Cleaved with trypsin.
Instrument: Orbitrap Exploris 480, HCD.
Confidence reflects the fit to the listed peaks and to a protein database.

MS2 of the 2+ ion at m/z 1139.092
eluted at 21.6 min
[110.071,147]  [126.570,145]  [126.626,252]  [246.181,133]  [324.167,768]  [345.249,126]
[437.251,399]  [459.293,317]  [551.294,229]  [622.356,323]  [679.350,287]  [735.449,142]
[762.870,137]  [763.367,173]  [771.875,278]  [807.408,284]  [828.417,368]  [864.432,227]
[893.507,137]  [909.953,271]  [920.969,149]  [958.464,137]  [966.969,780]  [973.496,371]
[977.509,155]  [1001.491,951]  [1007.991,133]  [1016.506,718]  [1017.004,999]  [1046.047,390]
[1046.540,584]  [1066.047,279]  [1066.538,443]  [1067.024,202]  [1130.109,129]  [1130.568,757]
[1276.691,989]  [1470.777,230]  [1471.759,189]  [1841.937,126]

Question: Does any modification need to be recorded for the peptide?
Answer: Nope.

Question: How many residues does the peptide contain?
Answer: 21 residues long.

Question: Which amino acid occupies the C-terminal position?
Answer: Lysine [K].

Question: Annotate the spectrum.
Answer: y2 +VK at 246.18, y3 +V at 345.25, y4 +N at 459.29, y5 +Y at 622.36, y8 +SAL at 893.51, y12 at 1276.69, y14 +GH at 1470.78, y17^2+ +NQQ at 920.97, y18^2+ +I at 977.51, y19^2+ +H at 1046.05, b3 +SVH at 324.17, b4 +I at 437.25, b5 +N at 551.29, b6 +Q at 679.35, b7 +Q at 807.41, b8 +G at 864.43, b9 +H at 1001.49, b15^2+ at 771.88, b16^2+ +L at 828.42, b17^2+ +Y at 909.95, b18^2+ +N at 966.97, b19^2+ +V at 1016.51, b20^2+ +V at 1066.05, b15-H2O^2+ at 762.87, b15-NH3^2+ at 763.37, b18-NH3^2+ at 958.46, b19-NH3^2+ at 1007.99, a9 at 973.50, precursor-NH3^2+ at 1130.57, immonium H at 110.07, b19^2+ 13C at 1017.00, y19^2+ 13C at 1046.54

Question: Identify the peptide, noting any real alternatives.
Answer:
* SVHINQQGHPSQASALYNVVK (99%)

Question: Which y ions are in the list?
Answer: y2, y3, y4, y5, y8, y12, y14, y17, y18 and y19.

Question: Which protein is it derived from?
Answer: DUF3472 domain-containing protein (Amuc_1603, B2ULN6), residues 35 to 55.

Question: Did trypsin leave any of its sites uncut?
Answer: Zero.

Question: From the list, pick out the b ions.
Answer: b3, b4, b5, b6, b7, b8, b9, b15, b16, b17, b18, b19 and b20.